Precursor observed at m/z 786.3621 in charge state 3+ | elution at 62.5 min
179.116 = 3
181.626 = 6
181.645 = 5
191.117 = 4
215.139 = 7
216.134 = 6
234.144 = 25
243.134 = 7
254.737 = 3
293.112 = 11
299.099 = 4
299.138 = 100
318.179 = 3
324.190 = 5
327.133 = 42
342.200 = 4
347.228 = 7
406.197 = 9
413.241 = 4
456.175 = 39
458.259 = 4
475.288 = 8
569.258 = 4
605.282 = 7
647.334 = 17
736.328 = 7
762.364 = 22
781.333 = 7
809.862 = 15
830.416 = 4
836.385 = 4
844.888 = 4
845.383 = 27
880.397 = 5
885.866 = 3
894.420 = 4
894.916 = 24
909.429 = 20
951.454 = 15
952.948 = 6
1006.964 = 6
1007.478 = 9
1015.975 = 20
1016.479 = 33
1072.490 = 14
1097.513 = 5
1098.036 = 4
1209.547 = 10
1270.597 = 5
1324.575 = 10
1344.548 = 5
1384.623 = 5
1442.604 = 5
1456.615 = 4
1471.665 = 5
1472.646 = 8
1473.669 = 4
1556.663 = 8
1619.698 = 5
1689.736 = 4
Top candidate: YYEIVAFFDHYFN[+0.9840]GDQISK (almost certain)
Mods: deamidation on N13 | Formula: C113H149N23O33 | Theoretical neutral mass: 2356.0688 Da | Precursor error: -1.8 ppm | Bonds covered: 16 of 18 | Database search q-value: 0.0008 | Protein: Vacuolar transporter chaperone complex subunit 4 (VTC4, P47075) | Species: Saccharomyces cerevisiae | Order taken from the database: G14-D15, S18-K19
Peak assignments: EI-28 internal at 215.139; y2-18 at 216.134; y2 at 234.144; EI internal at 243.134; YE internal at 293.112; a2 at 299.138; VAF internal at 318.179; EIV-18 internal at 324.190; b2 at 327.133; EIV internal at 342.200; y3 at 347.228; YEI internal at 406.197; EIVA internal at 413.241; b3 at 456.175; y4-17 at 458.259; y4 at 475.288; b4 at 569.258; y10^2+ at 605.282; y6 at 647.334; y12^2+ at 736.328; y7 at 762.364; y13^2+ at 809.862; y14-18^2+ at 836.385; y14^2+ at 845.383; y15^2+ at 894.916; y8 at 909.429; y16^2+ at 951.454; y17-18^2+ at 1006.964; y17-17^2+ at 1007.478; y17^2+ at 1015.975; y17^2+ M+1 at 1016.479; y9 at 1072.490; y18^2+ at 1097.513; y10 at 1209.547; y11 at 1324.575; y12 at 1471.665; y14 at 1689.736

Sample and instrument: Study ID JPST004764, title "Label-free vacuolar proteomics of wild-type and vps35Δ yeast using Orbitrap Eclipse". Species of origin: Saccharomyces cerevisiae. Experimental condition: strain: BY4741; material: isolated vacuoles; genotype: vps35 deletion; time: stationary phase. Digestion: trypsin. The instrument in this experiment was Orbitrap Eclipse; ions were fragmented by HCD.